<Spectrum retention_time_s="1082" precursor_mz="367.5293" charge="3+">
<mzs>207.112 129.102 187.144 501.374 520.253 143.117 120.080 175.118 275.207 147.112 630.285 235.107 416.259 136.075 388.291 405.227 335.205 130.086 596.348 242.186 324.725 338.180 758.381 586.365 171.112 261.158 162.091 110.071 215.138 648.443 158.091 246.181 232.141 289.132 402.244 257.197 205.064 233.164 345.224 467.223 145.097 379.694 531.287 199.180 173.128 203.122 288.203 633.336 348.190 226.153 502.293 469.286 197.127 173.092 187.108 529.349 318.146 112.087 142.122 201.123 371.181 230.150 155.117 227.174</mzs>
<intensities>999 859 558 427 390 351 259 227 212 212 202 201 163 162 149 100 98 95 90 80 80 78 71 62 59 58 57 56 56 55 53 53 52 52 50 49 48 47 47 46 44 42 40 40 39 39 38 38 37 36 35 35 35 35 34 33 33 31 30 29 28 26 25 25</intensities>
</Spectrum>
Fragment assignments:
mz,ion
175.118,y1
338.180,y2
467.223,y3
630.285,y4
758.381,y5
379.694,y5^2+
171.112,b2
158.091,y1-NH3
371.181,y5-NH3^2+
143.117,a2
112.087,immonium R-NH3
136.075,immonium Y
Possible identities:
  GLATKYEYR (prob. 90%)
Elemental formula: C50H77N13O15
Monoisotopic mass: 1099.5662 Da
Mass error: -0.1 ppm
Explained intensity: 17%
Bond coverage: 6 of 8
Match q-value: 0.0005
Precursor neutral mass: 1099.566 Da
Cleavage: one end was not made by the enzyme
Residues whose order the peaks leave open: G1-L2, A3-T4

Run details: The protease used was trypsin. Data were collected with HCD fragmentation on Orbitrap Exploris 480.